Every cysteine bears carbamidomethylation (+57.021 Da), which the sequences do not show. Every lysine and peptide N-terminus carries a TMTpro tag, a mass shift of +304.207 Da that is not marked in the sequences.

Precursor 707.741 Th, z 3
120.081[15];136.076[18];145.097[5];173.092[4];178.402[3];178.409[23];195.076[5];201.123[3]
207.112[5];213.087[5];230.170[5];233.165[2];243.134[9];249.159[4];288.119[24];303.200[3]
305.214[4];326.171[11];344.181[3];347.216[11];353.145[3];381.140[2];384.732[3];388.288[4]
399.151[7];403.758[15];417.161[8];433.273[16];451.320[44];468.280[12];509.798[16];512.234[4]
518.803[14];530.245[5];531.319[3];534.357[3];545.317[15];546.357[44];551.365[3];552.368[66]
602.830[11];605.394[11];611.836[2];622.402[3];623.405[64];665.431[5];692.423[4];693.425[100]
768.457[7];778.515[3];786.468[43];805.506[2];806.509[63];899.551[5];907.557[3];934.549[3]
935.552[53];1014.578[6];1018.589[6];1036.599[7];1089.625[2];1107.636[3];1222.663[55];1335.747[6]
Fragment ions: 451.32 is y1 +K | 552.37 is y2 +T | 623.41 is y3 +A | 786.47 is y4 +Y | 899.55 is y5 +L | 1014.58 is y6 +D | 433.27 is b1 +Q | 546.36 is b2 +L | 693.43 is b3 +F | 806.51 is b4 +L | 935.55 is b5 +E | 1036.60 is b6 +T | 1107.64 is b7 +A | 1222.66 is b8 +D | 1335.75 is b9 +L | 534.36 is y2-H2O | 605.39 is y3-H2O | 303.20 is y3-H2O++ | 768.46 is y4-H2O | 384.73 is y4-H2O++ | 1018.59 is b6-H2O | 1089.63 is b7-H2O | 665.43 is a3 | 778.52 is a4 | 907.56 is a5 | 145.10 is int TA-CO | 173.09 is int TA | 243.13 is int LE | 288.12 is int TAD | 326.17 is int LET-H2O | 344.18 is int LET | 417.16 is int ETAD | 120.08 is immonium F | 136.08 is immonium Y | 305.21 is whole tag
Sequence: QLFLETADLYATK
Confidence: 99%
Other contenders: -
Mods: only the fixed ones
Chemical formula: C86[13C]14H159N17[15N]4O28
Calculated mass: 2120.2015 Da
From protein: Golgi pH regulator A (GPR89A, B7ZAQ6)
Taxon: Homo sapiens
Neutral mass: 2120.201 Da

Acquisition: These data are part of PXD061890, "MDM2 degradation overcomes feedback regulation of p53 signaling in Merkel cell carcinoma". Origin (species): Homo sapiens. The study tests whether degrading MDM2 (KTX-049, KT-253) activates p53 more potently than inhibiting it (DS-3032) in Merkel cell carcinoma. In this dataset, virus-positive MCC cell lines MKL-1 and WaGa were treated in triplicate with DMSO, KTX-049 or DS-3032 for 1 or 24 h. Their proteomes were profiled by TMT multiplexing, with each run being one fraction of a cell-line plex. For digestion, trypsin was used. Instrument: Orbitrap Fusion Lumos, HCD.